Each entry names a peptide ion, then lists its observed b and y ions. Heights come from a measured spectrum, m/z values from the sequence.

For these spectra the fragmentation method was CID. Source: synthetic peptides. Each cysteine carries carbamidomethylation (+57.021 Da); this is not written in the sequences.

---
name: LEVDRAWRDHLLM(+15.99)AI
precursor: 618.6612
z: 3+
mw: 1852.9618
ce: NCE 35
x: [203.139,243.134,350.174,463.258,492.768,513.778,571.291,585.808,639.821,696.363,699.377,713.401,752.905,756.891,806.425,826.422,861.941,870.946]
int: [0.05,0.05,0.08,0.05,0.08,0.05,0.11,0.05,0.26,0.45,0.11,0.03,0.90,0.05,0.26,1.00,0.76,0.29]
label: ["y2","b2","y3","y4","y8 2+","b8 2+","b9 2+","y9 2+","b10 2+","b11 2+","y11 2+","y6","b12 2+","y12 2+","y13 2+","b13 2+","b14 2+","y14 2+"]

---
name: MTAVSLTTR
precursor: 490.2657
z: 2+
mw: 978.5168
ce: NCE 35
x: [175.119,233.095,276.167,304.133,374.222,377.214,403.201,424.745,577.330,603.317,676.399,704.365,747.436,848.484]
int: [0.02,0.30,0.08,0.15,0.03,0.19,0.37,0.03,1.00,0.06,0.37,0.03,0.96,0.21]
label: ["y1","b2","y2","b3","y7 2+","y3","b4","y8 2+","y5","b6","y6","b7","y7","y8"]

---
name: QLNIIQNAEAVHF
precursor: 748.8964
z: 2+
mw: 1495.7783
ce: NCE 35
x: [242.150,303.145,337.169,356.193,402.214,458.220,469.277,473.251,514.762,571.304,582.361,602.293,628.325,666.357,673.330,684.867,710.420,787.373,824.462,895.500,915.432,1024.542,1028.516,1095.579,1141.600,1194.648,1255.643]
int: [0.08,0.41,0.05,0.11,0.08,0.02,0.24,0.36,0.02,0.03,0.22,0.32,0.08,0.49,0.29,0.15,0.12,0.52,0.06,0.08,1.00,0.17,0.98,0.05,0.16,0.26,0.29]
label: ["b2","y2","y6 2+","b3","y3","y8 2+","b4","y4","y9 2+","y10 2+","b5","y5","y11 2+","b12 2+","y6","y12 2+","b6","y7","b7","b8","y8","b9","y9","b10","y10","b11","y11"]

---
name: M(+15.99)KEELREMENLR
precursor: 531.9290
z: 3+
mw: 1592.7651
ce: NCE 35
x: [175.119,276.138,288.203,402.246,405.180,466.729,474.240,595.303,596.770,653.792,659.825,662.329,710.334,723.872,791.372]
int: [0.03,0.04,0.02,0.09,0.05,0.01,0.07,0.26,0.03,0.02,1.00,0.05,0.03,0.13,0.08]
label: ["y1","b2","y2","y3","b3","b7 2+","y7 2+","y9 2+","b9 2+","b10 2+","y10 2+","y5","b11 2+","y11 2+","y6"]

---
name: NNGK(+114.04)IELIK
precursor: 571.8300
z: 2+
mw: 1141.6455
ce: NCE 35
x: [229.093,251.665,260.197,286.115,373.281,385.693,429.276,442.235,457.787,498.777,502.324,514.809,528.253,615.408,641.337,770.379,857.545,883.463,914.567,996.547,1028.610]
int: [0.07,0.01,0.13,0.03,0.13,0.10,0.04,0.06,0.13,0.06,0.29,1.00,0.25,0.26,0.08,0.08,0.10,0.09,0.29,0.24,0.03]
label: ["b2","y4 2+","y2","b3","y3","b6 2+","y6 2+","b7 2+","y7 2+","b8 2+","y4","y8 2+","b4","y5","b5","b6","y6","b7","y7","b8","y8"]

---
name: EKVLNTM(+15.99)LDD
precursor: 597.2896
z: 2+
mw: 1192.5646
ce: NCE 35
x: [249.072,258.145,343.198,357.213,362.156,416.715,470.297,473.257,509.191,530.771,532.768,584.340,610.239,685.388,724.282,832.423,837.366,936.434,945.507,1060.534,1064.529]
int: [0.38,0.11,0.05,0.12,0.25,0.05,0.59,0.11,0.50,0.94,0.10,0.32,0.58,0.15,1.00,0.18,0.30,0.45,0.34,0.07,0.02]
label: ["y2","b2","b6 2+","b3","y3","b7 2+","b4","b8 2+","y4","b9 2+","y9 2+","b5","y5","b6","y6","b7","y7","y8","b8","b9","y9"]

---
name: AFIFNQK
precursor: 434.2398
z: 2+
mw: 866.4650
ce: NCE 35
x: [147.113,219.113,325.187,332.197,389.214,398.721,479.265,536.283,649.367,721.367]
int: [0.01,0.45,0.15,0.18,0.10,0.08,0.04,0.55,1.00,0.02]
label: ["y1","b2","y5 2+","b3","y3","y6 2+","b4","y4","y5","b6"]

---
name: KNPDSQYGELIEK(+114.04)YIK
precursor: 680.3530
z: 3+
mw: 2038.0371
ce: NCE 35
x: [228.116,243.145,260.197,271.632,333.203,335.661,340.198,397.724,417.193,423.260,445.704,454.266,455.225,510.225,542.257,566.767,575.329,603.840,623.309,665.398,670.315,685.372,687.830,749.401,792.917,794.441,808.899,833.379,850.430,890.400,898.957,907.525,946.973,955.978,1019.443,1020.609,1132.527,1149.651,1206.673,1245.611,1374.654]
int: [0.03,0.04,0.06,0.02,0.02,0.01,0.06,0.03,0.02,0.16,0.03,0.12,0.31,0.20,0.10,0.31,0.07,0.19,0.33,0.43,0.23,0.01,0.03,0.05,0.07,1.00,0.21,0.20,0.09,0.38,0.20,0.69,0.41,0.04,0.27,0.28,0.36,0.04,0.05,0.07,0.04]
label: ["b4 2+","b2","y2","b5 2+","y4 2+","b6 2+","b3","y5 2+","b7 2+","y3","b8 2+","y6 2+","b4","b9 2+","b5","b10 2+","y8 2+","y9 2+","b11 2+","y4","b6","y10 2+","b12 2+","y11 2+","y12 2+","y5","b13 2+","b7","y13 2+","b8","y14 2+","y6","b15 2+","y15 2+","b9","y7","b10","y8","y9","b11","b12"]

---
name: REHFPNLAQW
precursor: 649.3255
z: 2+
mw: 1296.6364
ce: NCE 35
x: [205.097,286.151,333.156,334.169,391.191,404.193,423.210,447.733,483.251,506.754,517.277,547.281,570.278,571.275,631.320,667.331,728.373,781.374,875.441,894.458,965.495,1012.500,1093.554]
int: [0.02,0.03,0.08,0.02,0.08,0.04,0.13,0.25,0.33,0.02,0.05,1.00,0.56,0.12,0.10,0.02,0.35,0.07,0.09,0.18,0.38,0.03,0.08]
label: ["y1","b2","y2","b5 2+","b6 2+","y3","b3","b7 2+","b8 2+","y8 2+","y4","b9 2+","b4","y9 2+","y5","b5","y6","b6","y7","b7","b8","y8","b9"]

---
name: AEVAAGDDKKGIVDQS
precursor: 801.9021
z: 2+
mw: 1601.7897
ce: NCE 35
x: [300.155,349.135,371.193,442.230,448.204,495.267,499.251,578.304,581.291,614.278,616.810,618.309,627.838,652.328,685.352,701.862,729.305,746.404,749.381,766.384,857.400,874.499,985.495,989.526,1042.516,1104.553,1155.600,1161.575,1232.612,1254.669,1303.649,1369.696,1402.717]
int: [0.09,0.06,0.13,0.08,0.05,0.02,0.03,0.02,0.06,0.11,0.24,0.05,0.04,0.44,1.00,0.73,0.20,0.13,0.28,0.22,0.07,0.44,0.16,0.21,0.04,0.11,0.27,0.37,0.20,0.27,0.10,0.28,0.01]
label: ["b3","y3","b4","b5","y4","y9 2+","b6","b12 2+","y11 2+","b7","y12 2+","y6","b13 2+","y13 2+","b14 2+","y14 2+","b8","y7","b15 2+","y15 2+","b9","y8","b10","y9","b11","y10","b12","y11","y12","b13","y13","b14","y14"]